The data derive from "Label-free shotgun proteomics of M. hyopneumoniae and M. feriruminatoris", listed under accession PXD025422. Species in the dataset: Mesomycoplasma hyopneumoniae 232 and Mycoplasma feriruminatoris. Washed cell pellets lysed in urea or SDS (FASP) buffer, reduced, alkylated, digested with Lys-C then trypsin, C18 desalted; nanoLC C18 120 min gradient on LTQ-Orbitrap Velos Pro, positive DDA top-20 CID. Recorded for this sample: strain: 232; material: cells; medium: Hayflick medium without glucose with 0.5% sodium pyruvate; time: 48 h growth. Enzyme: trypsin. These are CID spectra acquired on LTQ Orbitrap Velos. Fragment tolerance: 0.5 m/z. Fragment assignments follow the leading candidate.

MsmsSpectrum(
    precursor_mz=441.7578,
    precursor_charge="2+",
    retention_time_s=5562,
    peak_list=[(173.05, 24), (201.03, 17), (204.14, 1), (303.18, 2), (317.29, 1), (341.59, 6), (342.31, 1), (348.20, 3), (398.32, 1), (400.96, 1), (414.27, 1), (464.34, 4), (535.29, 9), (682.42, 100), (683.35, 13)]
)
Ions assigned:
204.14,y2
317.29,y3
464.34,y4
535.29,y5
682.42,y6
341.59,y6(2+)
201.03,b2
348.20,b3
173.05,a2
683.35,y6 iso1
Top candidate: SIFAFLGK
Est. probability: 99%
Other possibilities: none in contention
Modifications: none | Theoretical neutral mass: 881.5011 Da | Precursor error: -0.0 ppm | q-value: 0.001 | Organism: Mesomycoplasma hyopneumoniae | Measured neutral mass: 881.501 Da | Residues whose order the peaks leave open: S1-I2, G7-K8